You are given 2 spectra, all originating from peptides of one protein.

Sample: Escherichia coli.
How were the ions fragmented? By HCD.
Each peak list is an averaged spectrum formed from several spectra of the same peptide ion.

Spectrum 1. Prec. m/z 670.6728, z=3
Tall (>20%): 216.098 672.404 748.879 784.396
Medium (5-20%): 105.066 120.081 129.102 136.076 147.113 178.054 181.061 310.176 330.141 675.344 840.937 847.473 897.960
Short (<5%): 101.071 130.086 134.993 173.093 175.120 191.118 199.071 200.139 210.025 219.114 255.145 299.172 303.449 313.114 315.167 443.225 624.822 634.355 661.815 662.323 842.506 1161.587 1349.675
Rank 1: SQNLAFTSDQAGRPQVYK (near certain, 99%)
Identified fragments:
101.071 immonium Q
120.081 immonium F
129.102 y1-H2O
130.086 y1-NH3
136.076 immonium Y
147.113 y1
191.118 int(AF-CO)
199.071 b2-NH3
216.098 b2
219.114 int(AF)
299.172 int(NLA)
310.176 y2
313.114 b3-NH3
330.141 b3
443.225 b4
624.822 y11++
634.355 y5
675.344 y12++
748.879 y13++
784.396 y14++
840.937 y15++
847.473 y7
897.960 y16++
1349.675 y12

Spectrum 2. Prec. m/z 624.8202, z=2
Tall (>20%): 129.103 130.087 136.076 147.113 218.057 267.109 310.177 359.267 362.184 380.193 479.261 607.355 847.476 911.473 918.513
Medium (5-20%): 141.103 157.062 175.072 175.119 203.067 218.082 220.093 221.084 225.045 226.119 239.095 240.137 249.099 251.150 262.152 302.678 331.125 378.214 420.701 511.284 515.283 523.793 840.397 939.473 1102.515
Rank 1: SDQAGRPQVYK (near certain, 99%)
Identified fragments:
129.103 y1-H2O
130.087 y1-NH3
136.076 immonium Y
147.113 y1
175.072 a2
203.067 b2
310.177 y2
331.125 b3
420.701 b8++
515.283 y9-NH3++
523.793 y9++
840.397 b8
847.476 y7
911.473 a9
918.513 y8
939.473 b9
1102.515 b10

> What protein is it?
Tol-Pal system protein TolB (tolB, P0A855).

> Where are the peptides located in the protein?
SQNLAFTSDQAGRPQVYK (299-316), SDQAGRPQVYK (306-316).

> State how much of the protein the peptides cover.
4% of the sequence (18 out of 430 residues).